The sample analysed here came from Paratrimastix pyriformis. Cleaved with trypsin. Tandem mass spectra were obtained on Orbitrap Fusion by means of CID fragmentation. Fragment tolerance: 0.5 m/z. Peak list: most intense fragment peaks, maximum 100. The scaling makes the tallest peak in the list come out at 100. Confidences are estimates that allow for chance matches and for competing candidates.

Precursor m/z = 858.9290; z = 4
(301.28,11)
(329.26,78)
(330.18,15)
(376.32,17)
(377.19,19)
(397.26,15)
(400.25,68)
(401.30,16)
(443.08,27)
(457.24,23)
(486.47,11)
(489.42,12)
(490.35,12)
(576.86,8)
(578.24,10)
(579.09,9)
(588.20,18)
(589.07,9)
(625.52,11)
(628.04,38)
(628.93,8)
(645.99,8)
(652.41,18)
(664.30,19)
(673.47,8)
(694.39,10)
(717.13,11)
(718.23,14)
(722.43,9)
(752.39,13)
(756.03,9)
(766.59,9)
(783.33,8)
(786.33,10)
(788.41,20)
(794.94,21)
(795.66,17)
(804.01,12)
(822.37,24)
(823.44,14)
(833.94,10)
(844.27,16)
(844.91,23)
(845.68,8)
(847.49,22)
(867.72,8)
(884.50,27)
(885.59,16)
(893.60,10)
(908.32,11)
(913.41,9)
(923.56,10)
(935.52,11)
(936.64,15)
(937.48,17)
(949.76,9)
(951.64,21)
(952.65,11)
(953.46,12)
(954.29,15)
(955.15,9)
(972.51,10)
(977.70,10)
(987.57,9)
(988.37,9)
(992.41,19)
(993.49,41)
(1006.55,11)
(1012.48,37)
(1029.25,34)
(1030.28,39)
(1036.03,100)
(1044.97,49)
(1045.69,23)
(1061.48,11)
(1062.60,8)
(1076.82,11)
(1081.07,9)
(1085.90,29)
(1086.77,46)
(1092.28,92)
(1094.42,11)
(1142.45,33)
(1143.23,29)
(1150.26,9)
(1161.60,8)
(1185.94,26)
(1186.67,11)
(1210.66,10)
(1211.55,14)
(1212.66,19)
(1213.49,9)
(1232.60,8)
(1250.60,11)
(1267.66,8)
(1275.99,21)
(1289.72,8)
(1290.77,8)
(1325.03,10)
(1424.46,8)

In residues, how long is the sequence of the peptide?
It contains 32 residues.

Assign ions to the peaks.
b_1 (301.28), y_3 (329.26), y_4 or b_2 (400.25), y_5 (457.24), y_6 (588.20), y_8 (788.41), b_6 (884.50), b_6 isotope (885.59), y_9 (935.52), y_20++ (951.64), b_17++ (972.51), y_10 (992.41), b_18++ (1029.25), y_22++ (1044.97), b_20++ (1142.45)

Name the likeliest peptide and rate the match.
[TMT6plex]-AVPQC[Carbamidomethyl]VSDC[Carbamidomethyl]VDAGVQGAIILSAGFAEMGAPGR [0.99]